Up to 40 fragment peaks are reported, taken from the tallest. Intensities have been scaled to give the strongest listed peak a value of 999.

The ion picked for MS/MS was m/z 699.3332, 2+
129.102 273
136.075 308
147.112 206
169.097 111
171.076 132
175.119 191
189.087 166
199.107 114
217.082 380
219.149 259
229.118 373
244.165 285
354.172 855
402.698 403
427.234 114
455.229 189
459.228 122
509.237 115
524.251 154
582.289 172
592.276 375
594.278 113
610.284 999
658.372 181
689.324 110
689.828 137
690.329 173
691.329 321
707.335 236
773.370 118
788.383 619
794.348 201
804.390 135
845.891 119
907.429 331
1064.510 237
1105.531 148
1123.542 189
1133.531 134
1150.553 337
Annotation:
136.075  imm Y
169.097  internal PA
189.087  internal SE-CO
199.107  b2
217.082  internal SE
229.118  y2-H2O
455.229  internal PPPY
509.237  internal PEGGPA
582.289  a7
592.276  b7-H2O
594.278  y5
610.284  b7
689.324  b8-H2O
690.329  parent-H2O^2+
691.329  y6
707.335  b8
788.383  y7
804.390  b9
1064.510  b11
1133.531  b12-H2O
Candidate sequences:
- TPEGGPAPPPYSEV: fairly high
Modified residues: none; Calculated mass: 1396.6511 Da; Precursor mass error: +0.6 ppm; Explained intensity: 53%; Protein match: Lysosomal-associated transmembrane protein 5 (LAPTM5, Q13571); Position in protein: 249-262; Organism: Homo sapiens; Observed mass: 1396.652 Da

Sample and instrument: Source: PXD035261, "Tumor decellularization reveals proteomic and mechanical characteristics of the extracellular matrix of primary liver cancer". The analysed material came from Homo sapiens. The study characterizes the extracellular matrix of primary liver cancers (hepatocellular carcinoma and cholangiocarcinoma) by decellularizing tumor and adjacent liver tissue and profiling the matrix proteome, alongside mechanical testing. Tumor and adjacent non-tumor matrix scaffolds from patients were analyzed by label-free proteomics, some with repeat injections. Protease: trypsin. Spectra from Orbitrap Fusion Lumos, fragmentation method HCD.